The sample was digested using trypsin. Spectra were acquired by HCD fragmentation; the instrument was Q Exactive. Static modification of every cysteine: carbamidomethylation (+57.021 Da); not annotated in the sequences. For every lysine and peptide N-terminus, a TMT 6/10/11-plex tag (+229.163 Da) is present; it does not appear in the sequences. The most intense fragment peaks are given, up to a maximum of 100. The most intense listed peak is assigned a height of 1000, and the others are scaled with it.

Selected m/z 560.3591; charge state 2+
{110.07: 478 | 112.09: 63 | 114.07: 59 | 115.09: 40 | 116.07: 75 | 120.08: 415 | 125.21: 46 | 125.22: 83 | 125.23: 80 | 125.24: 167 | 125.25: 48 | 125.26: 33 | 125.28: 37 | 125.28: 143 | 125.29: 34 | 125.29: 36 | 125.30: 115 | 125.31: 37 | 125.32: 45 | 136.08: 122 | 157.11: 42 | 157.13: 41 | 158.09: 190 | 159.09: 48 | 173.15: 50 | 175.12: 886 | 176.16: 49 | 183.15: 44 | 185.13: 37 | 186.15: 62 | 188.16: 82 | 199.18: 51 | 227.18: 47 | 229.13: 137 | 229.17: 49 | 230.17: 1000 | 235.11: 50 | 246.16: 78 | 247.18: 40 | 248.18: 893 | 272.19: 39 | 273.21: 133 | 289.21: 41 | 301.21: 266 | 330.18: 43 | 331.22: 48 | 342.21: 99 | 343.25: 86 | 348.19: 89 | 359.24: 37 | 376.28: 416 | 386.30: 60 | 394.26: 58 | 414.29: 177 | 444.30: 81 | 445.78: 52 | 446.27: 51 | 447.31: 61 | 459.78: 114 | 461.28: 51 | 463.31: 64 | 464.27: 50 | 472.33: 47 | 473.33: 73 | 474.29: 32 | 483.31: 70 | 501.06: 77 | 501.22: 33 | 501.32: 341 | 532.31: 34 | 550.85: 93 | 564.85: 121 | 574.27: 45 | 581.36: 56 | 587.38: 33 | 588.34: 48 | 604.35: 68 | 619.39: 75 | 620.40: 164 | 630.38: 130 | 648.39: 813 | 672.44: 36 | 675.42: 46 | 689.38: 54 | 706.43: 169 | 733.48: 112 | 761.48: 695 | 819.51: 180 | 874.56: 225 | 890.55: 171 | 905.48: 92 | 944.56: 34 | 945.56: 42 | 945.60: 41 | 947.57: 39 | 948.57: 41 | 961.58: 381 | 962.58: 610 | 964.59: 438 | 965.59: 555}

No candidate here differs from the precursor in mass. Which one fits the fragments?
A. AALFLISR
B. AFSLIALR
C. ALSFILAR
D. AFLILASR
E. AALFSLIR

Option C. Matches (b and y ions) = 4 for A, 9 for B, 14 for C, 6 for D and 4 for E.

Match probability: 99%
Explained peaks:
175.12,y1 +R
246.16,y2 +A
359.24,y3 +L
472.33,y4 +I
619.39,y5 +F
706.43,y6 +S
819.51,y7 +L
301.21,b1 +A
414.29,b2 +L
501.32,b3 +S
648.39,b4 +F
761.48,b5 +I
874.56,b6 +L
945.60,b7 +A
157.11,y1-18
158.09,y1-17
229.13,y2-17
342.21,y3-17
483.31,b3-18
630.38,b4-18
273.21,a1
386.30,a2
473.33,a3
620.40,a4
733.48,a5
330.18,LSF-18 internal
348.19,LSF internal
461.28,LSFI internal
112.09,immonium R-17
120.08,immonium F
230.17,tag ion